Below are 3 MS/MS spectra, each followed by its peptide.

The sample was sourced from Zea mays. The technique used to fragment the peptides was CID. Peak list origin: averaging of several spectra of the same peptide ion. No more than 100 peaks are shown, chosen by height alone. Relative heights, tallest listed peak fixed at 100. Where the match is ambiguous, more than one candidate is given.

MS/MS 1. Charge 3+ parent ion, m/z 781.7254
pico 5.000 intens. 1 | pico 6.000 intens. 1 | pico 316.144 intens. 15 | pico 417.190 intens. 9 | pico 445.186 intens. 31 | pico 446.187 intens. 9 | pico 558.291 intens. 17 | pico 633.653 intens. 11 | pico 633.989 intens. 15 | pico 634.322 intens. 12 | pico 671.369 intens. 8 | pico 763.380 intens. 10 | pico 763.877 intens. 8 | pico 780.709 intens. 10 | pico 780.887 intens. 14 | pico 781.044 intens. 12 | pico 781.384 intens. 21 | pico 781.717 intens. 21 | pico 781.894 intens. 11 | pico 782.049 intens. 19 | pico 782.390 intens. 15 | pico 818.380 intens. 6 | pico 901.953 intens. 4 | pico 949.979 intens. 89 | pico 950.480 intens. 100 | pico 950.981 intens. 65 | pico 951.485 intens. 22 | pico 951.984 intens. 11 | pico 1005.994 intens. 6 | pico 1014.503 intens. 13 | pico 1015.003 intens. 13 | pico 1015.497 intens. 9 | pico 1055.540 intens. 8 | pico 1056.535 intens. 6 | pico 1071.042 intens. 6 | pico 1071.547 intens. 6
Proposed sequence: SDLEPYLGLHYPATDIPQASR
ID confidence: 90%
Annotation: 316.144 = b3, 417.190 = a4, 445.186 = b4, 446.187 = b4 M+1, 558.291 = y5, 671.369 = y6, 763.380 = y14++, 763.877 = y14++ M+1, 781.717 = precursor+++, 782.049 = precursor+++ M+1, 782.390 = precursor+++ M+2, 818.380 = b7, 949.979 = y17++, 950.480 = y17++ M+1, 950.981 = y17++ M+2, 951.485 = y17++ M+3, 1005.994 = b18++, 1014.503 = y18++, 1015.003 = y18++ M+1, 1015.497 = y18++ M+2, 1055.540 = y10, 1056.535 = y10 M+1, 1071.042 = y19++, 1071.547 = y19++ M+1

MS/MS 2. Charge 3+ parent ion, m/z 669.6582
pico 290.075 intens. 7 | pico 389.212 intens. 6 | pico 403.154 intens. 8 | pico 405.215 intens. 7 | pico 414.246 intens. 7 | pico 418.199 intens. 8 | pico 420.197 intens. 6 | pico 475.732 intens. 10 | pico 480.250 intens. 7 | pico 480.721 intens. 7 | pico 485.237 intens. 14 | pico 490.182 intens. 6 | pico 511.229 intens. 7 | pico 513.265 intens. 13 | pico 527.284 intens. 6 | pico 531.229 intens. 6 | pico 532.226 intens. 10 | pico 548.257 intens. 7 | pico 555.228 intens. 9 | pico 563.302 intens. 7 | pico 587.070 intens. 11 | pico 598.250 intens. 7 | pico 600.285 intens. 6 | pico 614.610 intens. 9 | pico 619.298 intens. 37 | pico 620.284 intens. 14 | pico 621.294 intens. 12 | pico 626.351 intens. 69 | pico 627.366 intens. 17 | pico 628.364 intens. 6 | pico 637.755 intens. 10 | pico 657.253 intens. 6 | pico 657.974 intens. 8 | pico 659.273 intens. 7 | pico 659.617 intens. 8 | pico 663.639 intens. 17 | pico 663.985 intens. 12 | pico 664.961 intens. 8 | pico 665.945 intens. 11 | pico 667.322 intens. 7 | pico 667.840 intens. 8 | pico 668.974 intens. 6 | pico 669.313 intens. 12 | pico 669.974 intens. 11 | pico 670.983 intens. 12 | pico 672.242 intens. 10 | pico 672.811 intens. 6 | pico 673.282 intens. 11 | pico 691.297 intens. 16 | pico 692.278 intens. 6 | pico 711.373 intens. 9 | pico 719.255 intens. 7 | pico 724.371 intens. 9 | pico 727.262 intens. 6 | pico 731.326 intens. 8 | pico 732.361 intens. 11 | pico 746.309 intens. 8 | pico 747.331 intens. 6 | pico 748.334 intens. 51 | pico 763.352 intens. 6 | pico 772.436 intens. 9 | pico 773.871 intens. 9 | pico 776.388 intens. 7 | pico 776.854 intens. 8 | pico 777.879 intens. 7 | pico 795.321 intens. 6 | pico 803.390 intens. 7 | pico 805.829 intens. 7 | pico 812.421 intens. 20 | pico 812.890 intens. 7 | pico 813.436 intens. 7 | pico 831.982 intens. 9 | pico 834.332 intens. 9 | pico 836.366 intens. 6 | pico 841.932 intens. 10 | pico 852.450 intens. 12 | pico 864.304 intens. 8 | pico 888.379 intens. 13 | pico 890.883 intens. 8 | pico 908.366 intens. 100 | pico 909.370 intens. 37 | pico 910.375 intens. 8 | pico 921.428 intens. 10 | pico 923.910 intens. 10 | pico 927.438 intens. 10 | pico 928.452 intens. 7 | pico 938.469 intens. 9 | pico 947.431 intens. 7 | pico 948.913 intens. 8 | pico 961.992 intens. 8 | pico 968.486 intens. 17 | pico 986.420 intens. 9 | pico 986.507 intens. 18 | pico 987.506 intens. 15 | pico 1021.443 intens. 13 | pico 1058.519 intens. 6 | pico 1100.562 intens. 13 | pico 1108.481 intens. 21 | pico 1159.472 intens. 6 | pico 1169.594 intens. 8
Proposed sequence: RLDQIWSSIC(+57.02)EAQADSK
ID confidence: 99%
Annotation: 290.075 = int(C(+57.02)E), 403.154 = int(IC(+57.02)E), 420.197 = y4, 485.237 = b8-NH3++, 490.182 = int(SIC(+57.02)E), 511.229 = y9++, 513.265 = b4, 531.229 = y5-NH3, 548.257 = y5, 598.250 = y11++, 619.298 = y6, 626.351 = b5, 627.366 = b5 M+1, 628.364 = b5 M+2, 663.639 = precursor-H2O+++, 663.985 = precursor-NH3+++, 691.297 = y12++, 731.326 = y7-NH3, 748.334 = y7, 812.421 = b6, 813.436 = b6 M+1, 908.366 = y8, 909.370 = y8 M+1, 910.375 = y8 M+2, 968.486 = b8-H2O, 986.507 = b8, 987.506 = b8 M+1, 1021.443 = y9, 1108.481 = y10

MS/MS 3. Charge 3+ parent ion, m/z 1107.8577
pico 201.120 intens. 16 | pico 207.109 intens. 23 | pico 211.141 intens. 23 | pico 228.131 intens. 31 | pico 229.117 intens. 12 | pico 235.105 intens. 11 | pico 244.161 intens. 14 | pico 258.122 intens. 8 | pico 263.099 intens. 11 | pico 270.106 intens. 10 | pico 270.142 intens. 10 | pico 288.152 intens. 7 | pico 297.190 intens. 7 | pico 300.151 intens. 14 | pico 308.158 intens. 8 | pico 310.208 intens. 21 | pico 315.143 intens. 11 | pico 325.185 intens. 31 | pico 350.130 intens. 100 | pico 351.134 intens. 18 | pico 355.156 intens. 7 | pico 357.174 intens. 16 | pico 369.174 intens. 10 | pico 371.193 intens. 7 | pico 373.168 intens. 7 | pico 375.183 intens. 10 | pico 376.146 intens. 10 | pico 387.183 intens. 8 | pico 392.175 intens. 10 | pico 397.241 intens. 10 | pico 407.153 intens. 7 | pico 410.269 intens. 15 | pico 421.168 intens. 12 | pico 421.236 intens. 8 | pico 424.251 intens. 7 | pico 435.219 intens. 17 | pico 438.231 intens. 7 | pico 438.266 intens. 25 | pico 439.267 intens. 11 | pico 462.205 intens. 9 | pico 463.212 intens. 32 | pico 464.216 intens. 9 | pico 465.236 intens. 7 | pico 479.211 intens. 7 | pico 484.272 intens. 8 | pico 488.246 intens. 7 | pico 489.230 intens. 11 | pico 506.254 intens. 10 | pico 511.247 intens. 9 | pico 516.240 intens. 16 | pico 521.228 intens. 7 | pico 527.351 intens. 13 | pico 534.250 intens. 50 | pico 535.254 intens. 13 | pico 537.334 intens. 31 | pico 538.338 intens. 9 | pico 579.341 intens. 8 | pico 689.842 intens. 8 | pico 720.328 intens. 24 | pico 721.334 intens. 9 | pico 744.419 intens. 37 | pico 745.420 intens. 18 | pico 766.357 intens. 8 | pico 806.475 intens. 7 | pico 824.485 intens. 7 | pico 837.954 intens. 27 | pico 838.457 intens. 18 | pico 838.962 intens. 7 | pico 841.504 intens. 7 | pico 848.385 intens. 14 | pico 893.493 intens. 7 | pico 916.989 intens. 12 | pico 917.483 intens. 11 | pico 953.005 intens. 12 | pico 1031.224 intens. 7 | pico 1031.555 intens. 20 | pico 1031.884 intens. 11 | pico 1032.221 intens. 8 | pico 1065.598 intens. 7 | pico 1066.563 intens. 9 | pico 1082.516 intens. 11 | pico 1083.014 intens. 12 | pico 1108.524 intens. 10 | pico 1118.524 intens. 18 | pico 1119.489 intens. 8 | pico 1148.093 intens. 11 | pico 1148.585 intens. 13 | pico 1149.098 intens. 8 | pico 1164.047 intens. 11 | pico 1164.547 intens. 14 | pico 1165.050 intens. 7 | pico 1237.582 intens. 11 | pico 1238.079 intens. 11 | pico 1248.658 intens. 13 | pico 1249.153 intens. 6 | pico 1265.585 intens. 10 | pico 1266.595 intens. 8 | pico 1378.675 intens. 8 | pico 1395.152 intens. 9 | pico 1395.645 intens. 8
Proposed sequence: SFDLAWQFYGDNVGETILFGDSDPTSSKPK
ID confidence: 90%
Annotation: 207.109 = a2, 235.105 = b2, 244.161 = y2, 300.151 = int(DLA), 350.130 = b3, 351.134 = b3 M+1, 373.168 = int(PTSS), 387.183 = int(VGET), 407.153 = int(FGDS), 435.219 = a4, 462.205 = int(WQF), 463.212 = b4, 464.216 = b4 M+1, 506.254 = a5, 516.240 = b5-H2O, 534.250 = b5, 535.254 = b5 M+1, 689.842 = y13++, 720.328 = b6, 721.334 = b6 M+1, 744.419 = y7, 745.420 = y7 M+1, 848.385 = b7, 1082.516 = y21++, 1083.014 = y21++ M+1, 1118.524 = y11, 1164.047 = y22++, 1164.547 = y22++ M+1, 1165.050 = y22++ M+2, 1237.582 = y23++, 1238.079 = y23++ M+1, 1265.585 = y12, 1266.595 = y12 M+1, 1378.675 = y13